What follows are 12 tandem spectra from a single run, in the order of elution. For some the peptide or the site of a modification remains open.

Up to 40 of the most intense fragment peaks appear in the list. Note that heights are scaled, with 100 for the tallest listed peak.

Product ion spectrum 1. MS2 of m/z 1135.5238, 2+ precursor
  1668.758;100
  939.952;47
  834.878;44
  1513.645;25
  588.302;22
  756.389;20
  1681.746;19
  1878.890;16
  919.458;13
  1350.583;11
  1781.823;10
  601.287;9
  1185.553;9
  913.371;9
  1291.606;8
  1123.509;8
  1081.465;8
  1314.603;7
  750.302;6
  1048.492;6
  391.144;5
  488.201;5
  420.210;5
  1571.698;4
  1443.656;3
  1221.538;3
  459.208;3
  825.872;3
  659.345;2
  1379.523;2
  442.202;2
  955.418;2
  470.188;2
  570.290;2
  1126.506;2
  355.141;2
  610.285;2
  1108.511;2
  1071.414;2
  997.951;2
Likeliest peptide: SSTDPLPEQEHEYPAPAASDK at M+1
Posterior probability: 0.99
Peak labels: 391.144 is b4 | 420.210 is y4 | 470.188 is b5-H2O | 488.201 is b5 | 570.290 is y6-H2O | 588.302 is y6 | 601.287 is b6 | 659.345 is y7 | 750.302 is internal PEQEHE | 756.389 is y8 | 825.872 is y15-H2O^2+ | 834.878 is y15^2+ | 919.458 is y9 | 939.952 is y17^2+ | 955.418 is b9 | 1048.492 is y10 | 1126.506 is p-NH3^2+ | 1185.553 is y11 | 1221.538 is b11 | 1314.603 is y12 | 1350.583 is b12 | 1513.645 is b13 | 1571.698 is y14 | 1668.758 is y15 | 1681.746 is b15 | 1781.823 is y16 | 1878.890 is y17

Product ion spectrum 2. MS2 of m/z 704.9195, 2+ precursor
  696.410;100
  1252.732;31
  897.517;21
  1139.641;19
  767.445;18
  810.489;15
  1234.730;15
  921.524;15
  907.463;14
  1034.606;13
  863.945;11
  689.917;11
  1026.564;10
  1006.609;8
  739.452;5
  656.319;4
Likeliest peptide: RLIESPAPGIISR
Posterior probability: 0.99
Mass error: +3.3 ppm
Peak labels: 696.410 is b6 | 739.452 is a7 | 767.445 is b7 | 810.489 is y8 | 897.517 is y9 | 921.524 is b9 | 1006.609 is a10 | 1026.564 is y10 | 1034.606 is b10 | 1139.641 is y11 | 1234.730 is b12 | 1252.732 is y12

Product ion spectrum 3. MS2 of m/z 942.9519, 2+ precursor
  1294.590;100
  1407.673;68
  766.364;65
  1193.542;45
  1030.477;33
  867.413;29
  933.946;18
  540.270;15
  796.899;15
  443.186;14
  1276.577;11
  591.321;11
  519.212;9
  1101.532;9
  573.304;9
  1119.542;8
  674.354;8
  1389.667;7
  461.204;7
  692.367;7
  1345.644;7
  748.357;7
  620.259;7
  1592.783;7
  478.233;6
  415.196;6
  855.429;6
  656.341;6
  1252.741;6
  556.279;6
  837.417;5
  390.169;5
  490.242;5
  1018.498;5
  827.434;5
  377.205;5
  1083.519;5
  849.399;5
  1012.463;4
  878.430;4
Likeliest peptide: EYK(cam)LTYYTPEYETK
Posterior probability: 0.75
Also possible: anything else 0.25
Peak labels: 377.205 is y3 | 390.169 is internal PEY | 461.204 is b3-NH3 | 478.233 is b3 | 519.212 is internal PEYE | 540.270 is y4 | 573.304 is b4-H2O | 591.321 is b4 | 620.259 is internal PEYET | 674.354 is b5-H2O | 692.367 is b5 | 748.357 is y6-H2O | 766.364 is y6 | 796.899 is y12^2+ | 827.434 is a6 | 837.417 is b6-H2O | 849.399 is y7-H2O | 855.429 is b6 | 867.413 is y7 | 878.430 is y13^2+ | 933.946 is p-H2O^2+ | 1012.463 is y8-H2O | 1018.498 is b7 | 1030.477 is y8 | 1101.532 is b8-H2O | 1119.542 is b8 | 1193.542 is y9 | 1276.577 is y10-H2O | 1294.590 is y10 | 1345.644 is b10 | 1389.667 is y11-H2O | 1407.673 is y11 | 1592.783 is y12

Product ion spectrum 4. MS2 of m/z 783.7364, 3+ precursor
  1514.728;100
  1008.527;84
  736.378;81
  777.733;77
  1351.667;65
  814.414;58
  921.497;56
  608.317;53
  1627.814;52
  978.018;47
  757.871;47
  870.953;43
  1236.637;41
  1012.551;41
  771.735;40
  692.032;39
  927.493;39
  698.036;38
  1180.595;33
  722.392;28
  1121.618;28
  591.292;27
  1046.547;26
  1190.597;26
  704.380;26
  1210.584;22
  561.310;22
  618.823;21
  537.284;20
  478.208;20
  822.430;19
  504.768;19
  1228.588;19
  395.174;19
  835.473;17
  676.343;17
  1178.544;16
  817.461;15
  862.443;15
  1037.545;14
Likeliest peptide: EQHTLIIYDDLSK(cam)QAQAYR
Posterior probability: 0.90
Mass error: +4.8 ppm
Peak labels: 395.174 is b3 | 478.208 is b4-H2O | 504.768 is y8^2+ | 537.284 is y4 | 561.310 is y9^2+ | 591.292 is b5-H2O | 608.317 is y5 | 618.823 is y10^2+ | 676.343 is y11^2+ | 698.036 is y17^3+ | 704.380 is b6-H2O | 722.392 is b6 | 736.378 is y6 | 757.871 is y12^2+ | 777.733 is p-H2O^3+ | 814.414 is y13^2+ | 817.461 is b7-H2O | 835.473 is b7 | 862.443 is b14-H2O^2+ | 870.953 is y14^2+ | 921.497 is y7 | 927.493 is y15^2+ | 978.018 is y16^2+ | 1008.527 is y8 | 1037.545 is y17-H2O^2+ | 1046.547 is y17^2+ | 1121.618 is y9 | 1210.584 is b10-H2O | 1228.588 is b10 | 1236.637 is y10 | 1351.667 is y11 | 1514.728 is y12 | 1627.814 is y13

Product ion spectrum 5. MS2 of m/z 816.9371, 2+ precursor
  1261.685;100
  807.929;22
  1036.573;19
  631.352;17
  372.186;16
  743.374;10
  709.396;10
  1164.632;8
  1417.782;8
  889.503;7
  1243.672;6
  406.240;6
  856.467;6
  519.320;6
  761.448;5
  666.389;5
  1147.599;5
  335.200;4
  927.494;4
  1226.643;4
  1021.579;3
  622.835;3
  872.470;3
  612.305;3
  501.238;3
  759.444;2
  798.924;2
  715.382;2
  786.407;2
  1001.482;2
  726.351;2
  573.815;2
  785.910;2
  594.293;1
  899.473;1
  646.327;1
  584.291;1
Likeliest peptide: TNK(fo)PQFQEIIASTK
Posterior probability: 0.90
Mass error: +4.8 ppm
Peak labels: 335.200 is y3 | 372.186 is b3 | 406.240 is y4 | 501.238 is b8^2+ | 519.320 is y5 | 573.815 is y10-H2O^2+ | 622.835 is y11-NH3^2+ | 631.352 is y11^2+ | 709.396 is y12^2+ | 726.351 is b6-H2O | 743.374 is internal PQFQEI | 761.448 is y7 | 807.929 is p-H2O^2+ | 872.470 is y8-NH3 | 889.503 is y8 | 1001.482 is b8 | 1036.573 is y9 | 1147.599 is y10-NH3 | 1164.632 is y10 | 1243.672 is y11-H2O | 1261.685 is y11 | 1417.782 is y12

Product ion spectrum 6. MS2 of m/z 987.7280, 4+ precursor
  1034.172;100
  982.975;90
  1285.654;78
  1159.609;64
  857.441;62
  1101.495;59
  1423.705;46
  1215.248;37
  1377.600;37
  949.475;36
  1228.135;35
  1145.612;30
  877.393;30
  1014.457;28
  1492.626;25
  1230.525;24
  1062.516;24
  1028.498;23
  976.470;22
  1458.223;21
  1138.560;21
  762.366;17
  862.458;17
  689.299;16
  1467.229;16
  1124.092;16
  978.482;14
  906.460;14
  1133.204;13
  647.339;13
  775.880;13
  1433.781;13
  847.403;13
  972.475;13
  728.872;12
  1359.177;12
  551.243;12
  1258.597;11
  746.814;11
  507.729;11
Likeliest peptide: FSQGLAQDPTTRRIWFGIATAHDFESHDDITEER at M+1
Posterior probability: 0.90
Peak labels: 507.729 is y8^2+ | 551.243 is y9^2+ | 647.339 is y5 | 689.299 is y11^2+ | 746.814 is y12^2+ | 762.366 is y6 | 847.403 is b8 | 857.441 is b23^3+ | 877.393 is y7 | 906.460 is b24^3+ | 949.475 is b25^3+ | 978.482 is b26^3+ | 982.975 is p-H2O^4+ | 1014.457 is y8 | 1034.172 is y26^3+ | 1062.516 is b28^3+ | 1101.495 is y9 | 1124.092 is b20^2+ | 1138.560 is b30^3+ | 1159.609 is b21^2+ | 1215.248 is b32^3+ | 1228.135 is b22^2+ | 1230.525 is y10 | 1285.654 is b23^2+ | 1359.177 is b24^2+ | 1377.600 is y11 | 1423.705 is b25^2+ | 1458.223 is b26-H2O^2+ | 1467.229 is b26^2+ | 1492.626 is y12

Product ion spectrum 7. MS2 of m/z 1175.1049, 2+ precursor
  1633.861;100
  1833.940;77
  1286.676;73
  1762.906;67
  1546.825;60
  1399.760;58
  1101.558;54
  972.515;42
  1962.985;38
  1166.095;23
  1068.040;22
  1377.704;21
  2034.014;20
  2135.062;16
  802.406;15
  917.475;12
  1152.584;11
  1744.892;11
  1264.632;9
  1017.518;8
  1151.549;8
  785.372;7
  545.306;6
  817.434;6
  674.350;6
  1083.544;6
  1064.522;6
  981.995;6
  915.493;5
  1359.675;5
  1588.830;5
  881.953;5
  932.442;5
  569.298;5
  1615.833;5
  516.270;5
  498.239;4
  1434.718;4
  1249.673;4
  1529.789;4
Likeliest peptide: TLTAEAESFLK(cam)EGIQEQLER
Posterior probability: 0.90
Mass error: +3.9 ppm
Peak labels: 516.270 is b5 | 545.306 is y4 | 569.298 is b6-H2O | 674.350 is y5 | 785.372 is b8-H2O | 802.406 is y6 | 817.434 is y13^2+ | 881.953 is y14^2+ | 915.493 is y7 | 917.475 is y15^2+ | 932.442 is b9-H2O | 972.515 is y8 | 981.995 is y16^2+ | 1017.518 is y17^2+ | 1068.040 is y18^2+ | 1083.544 is y9-H2O | 1101.558 is y9 | 1166.095 is p-H2O^2+ | 1286.676 is y10 | 1359.675 is b12-H2O | 1377.704 is b12 | 1399.760 is y11 | 1434.718 is b13 | 1529.789 is b14-H2O | 1546.825 is y12 | 1633.861 is y13 | 1744.892 is y14-H2O | 1762.906 is y14 | 1833.940 is y15 | 1962.985 is y16 | 2034.014 is y17 | 2135.062 is y18

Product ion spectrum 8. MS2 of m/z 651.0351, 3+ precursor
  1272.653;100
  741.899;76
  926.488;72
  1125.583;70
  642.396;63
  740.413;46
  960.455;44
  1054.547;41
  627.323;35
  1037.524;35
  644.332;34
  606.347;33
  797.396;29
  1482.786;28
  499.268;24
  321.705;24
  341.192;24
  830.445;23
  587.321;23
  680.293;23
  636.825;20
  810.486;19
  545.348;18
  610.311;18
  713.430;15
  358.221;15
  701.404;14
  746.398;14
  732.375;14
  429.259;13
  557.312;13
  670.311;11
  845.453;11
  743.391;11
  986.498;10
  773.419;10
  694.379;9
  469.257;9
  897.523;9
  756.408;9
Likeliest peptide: ILIEPIFAQWIQSAHGK
Posterior probability: 0.99
Mass error: +5.5 ppm
Peak labels: 341.192 is y3 | 499.268 is y5 | 557.312 is internal PIFAQ | 627.323 is y6 | 636.825 is y11^2+ | 740.413 is y7 | 741.899 is y13^2+ | 743.391 is internal PIFAQW | 926.488 is y8 | 1037.524 is y9-NH3 | 1054.547 is y9 | 1125.583 is y10 | 1272.653 is y11 | 1482.786 is y13

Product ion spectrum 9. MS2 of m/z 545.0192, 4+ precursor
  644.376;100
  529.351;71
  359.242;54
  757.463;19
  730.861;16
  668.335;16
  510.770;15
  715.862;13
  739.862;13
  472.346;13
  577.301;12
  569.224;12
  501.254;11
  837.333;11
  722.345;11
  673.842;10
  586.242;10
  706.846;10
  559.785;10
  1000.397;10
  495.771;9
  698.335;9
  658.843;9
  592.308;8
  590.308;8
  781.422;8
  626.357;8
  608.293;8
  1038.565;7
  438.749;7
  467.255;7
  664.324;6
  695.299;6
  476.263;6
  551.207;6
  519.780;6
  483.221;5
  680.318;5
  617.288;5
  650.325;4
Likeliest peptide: GINEDGINYYSGLIDGLIAR, carrying an aluminium ion in place of three protons (+23.958 Da) at an undetermined site
Posterior probability: 0.40
Also possible: anything else 0.60
Peak labels: 359.242 is y3 | 438.749 is y8-H2O^2+ | 467.255 is y9-H2O^2+ | 476.263 is y9^2+ | 510.770 is y10-H2O^2+ | 519.780 is y10^2+ | 529.351 is y5 | 569.224 is b6-NH3 | 586.242 is b6 | 592.308 is y11-H2O^2+ | 650.325 is y6-H2O | 668.335 is y6 | 673.842 is y12-H2O^2+ | 730.861 is y13-H2O^2+ | 739.862 is y13^2+ | 781.422 is y7 | 1038.565 is y10

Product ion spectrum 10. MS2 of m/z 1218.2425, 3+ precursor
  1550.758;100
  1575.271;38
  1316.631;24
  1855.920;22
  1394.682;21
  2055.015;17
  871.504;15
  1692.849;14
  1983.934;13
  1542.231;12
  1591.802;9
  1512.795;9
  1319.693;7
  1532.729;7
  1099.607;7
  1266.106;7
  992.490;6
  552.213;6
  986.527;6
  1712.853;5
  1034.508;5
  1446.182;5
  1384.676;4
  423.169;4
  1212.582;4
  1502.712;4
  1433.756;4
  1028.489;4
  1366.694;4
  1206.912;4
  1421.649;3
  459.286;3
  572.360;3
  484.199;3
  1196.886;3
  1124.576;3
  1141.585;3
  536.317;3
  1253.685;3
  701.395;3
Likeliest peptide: FQM(ox)EPNTGVTFDDVAGVDEAKQDFMEVVEFLK at M+1
Posterior probability: 0.90
Peak labels: 423.169 is b3 | 536.317 is y4 | 552.213 is b4 | 992.490 is y17^2+ | 1124.576 is y9-NH3 | 1141.585 is y9 | 1266.106 is y22^2+ | 1316.631 is y23^2+ | 1366.694 is y11-H2O | 1384.676 is y11 | 1394.682 is y25^2+ | 1512.795 is y12 | 1542.231 is y28-NH3^2+ | 1550.758 is y28^2+ | 1712.853 is y14 | 1983.934 is y17 | 2055.015 is y18

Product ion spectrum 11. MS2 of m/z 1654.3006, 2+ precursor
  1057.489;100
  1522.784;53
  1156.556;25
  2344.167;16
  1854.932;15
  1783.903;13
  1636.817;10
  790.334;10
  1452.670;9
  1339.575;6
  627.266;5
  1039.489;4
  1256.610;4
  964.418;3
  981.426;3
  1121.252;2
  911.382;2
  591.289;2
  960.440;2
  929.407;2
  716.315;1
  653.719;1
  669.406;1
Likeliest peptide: TIDNFFNETEQLAFNPGLVVPGIYYSDDK at M+1
Posterior probability: 0.90
Peak labels: 627.266 is y5 | 790.334 is y6 | 960.440 is y8 | 964.418 is b8-NH3 | 981.426 is b8 | 1039.489 is y9-H2O | 1057.489 is y9 | 1156.556 is y10 | 1339.575 is b11 | 1452.670 is b12 | 1522.784 is y14 | 1636.817 is y15 | 1783.903 is y16 | 1854.932 is y17

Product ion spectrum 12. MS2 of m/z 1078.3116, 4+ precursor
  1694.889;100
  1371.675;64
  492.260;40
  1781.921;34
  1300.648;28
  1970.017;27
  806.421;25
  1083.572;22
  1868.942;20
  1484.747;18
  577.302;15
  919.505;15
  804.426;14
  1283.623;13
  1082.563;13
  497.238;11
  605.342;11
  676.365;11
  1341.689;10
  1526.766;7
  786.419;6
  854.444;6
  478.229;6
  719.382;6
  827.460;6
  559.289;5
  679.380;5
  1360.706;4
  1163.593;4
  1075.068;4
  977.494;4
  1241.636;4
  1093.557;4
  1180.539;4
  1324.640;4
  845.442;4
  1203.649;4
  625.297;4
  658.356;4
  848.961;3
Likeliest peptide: TTFQVVQPINGDPFIGSLETPVTSSPLIAW(diox)YLSNLPGYR
Posterior probability: 0.35
Also possible: anything else 0.65
Peak labels: 478.229 is b4 | 492.260 is y4 | 497.238 is internal PINGD | 559.289 is b5-H2O | 577.302 is b5 | 605.342 is y5 | 658.356 is b6-H2O | 676.365 is b6 | 719.382 is y6 | 786.419 is b7-H2O | 804.426 is b7 | 806.421 is y7 | 919.505 is y8 | 1075.068 is y19-NH3^2+ | 1082.563 is y9 | 1083.572 is y19^2+ | 1283.623 is b12-NH3 | 1300.648 is b12 | 1371.675 is y11 | 1484.747 is y12 | 1526.766 is b14-H2O | 1694.889 is y14 | 1781.921 is y15 | 1868.942 is y16 | 1970.017 is y17

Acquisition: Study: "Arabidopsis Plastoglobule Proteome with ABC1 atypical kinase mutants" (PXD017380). The origin of the sample is Arabidopsis thaliana. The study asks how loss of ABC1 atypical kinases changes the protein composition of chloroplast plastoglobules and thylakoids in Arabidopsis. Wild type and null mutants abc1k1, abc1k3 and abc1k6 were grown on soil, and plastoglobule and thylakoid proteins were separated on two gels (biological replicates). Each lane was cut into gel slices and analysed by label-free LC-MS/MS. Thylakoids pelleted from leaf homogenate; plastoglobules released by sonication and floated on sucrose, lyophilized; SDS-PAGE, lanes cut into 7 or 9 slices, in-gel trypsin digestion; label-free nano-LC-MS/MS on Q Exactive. Recorded for this sample: strain: Col-0; time: 2.5 weeks growth; medium: soil, 16 hour photoperiod. Peptides were produced with trypsin as the protease. The spectra were recorded on Q Exactive.